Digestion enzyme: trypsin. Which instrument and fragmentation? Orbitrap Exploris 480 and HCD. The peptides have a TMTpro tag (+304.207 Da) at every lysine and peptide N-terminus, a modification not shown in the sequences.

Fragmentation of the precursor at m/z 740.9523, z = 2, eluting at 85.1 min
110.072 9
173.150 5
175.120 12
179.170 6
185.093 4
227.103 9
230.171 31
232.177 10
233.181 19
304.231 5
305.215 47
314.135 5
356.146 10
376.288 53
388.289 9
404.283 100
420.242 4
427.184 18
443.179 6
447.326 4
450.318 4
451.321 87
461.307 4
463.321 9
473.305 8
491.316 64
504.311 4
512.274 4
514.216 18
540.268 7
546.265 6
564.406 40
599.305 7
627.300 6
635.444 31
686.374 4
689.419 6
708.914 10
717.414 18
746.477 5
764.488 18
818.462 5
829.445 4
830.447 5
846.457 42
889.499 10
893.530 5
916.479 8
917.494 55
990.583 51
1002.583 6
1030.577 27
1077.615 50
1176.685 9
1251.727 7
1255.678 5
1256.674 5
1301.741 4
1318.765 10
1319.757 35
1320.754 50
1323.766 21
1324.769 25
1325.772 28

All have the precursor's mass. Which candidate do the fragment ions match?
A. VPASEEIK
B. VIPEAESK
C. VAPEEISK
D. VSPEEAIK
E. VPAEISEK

D, that is, VSPEEAIK. Counting the matched b and y ions gives 6 for A, 4 for B, 5 for C, 13 for D and 4 for E.

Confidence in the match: 99%
Labelled peaks: 185.093: SP internal, 227.103: PE internal, 305.215: intact tag, 314.135: SPE internal, 356.146: PEE internal, 376.288: a1, 404.283: b1, 427.184: PEEA internal, 443.179: SPEE internal, 451.321: y1, 463.321: a2, 473.305: b2-H2O, 491.316: b2, 540.268: PEEAI internal, 564.406: y2, 635.444: y3, 689.419: a4, 717.414: b4, 746.477: y4-H2O, 764.488: y4, 818.462: a5, 846.457: b5, 889.499: a6, 893.530: y5, 917.494: b6, 990.583: y6, 1002.583: a7, 1030.577: b7, 1077.615: y7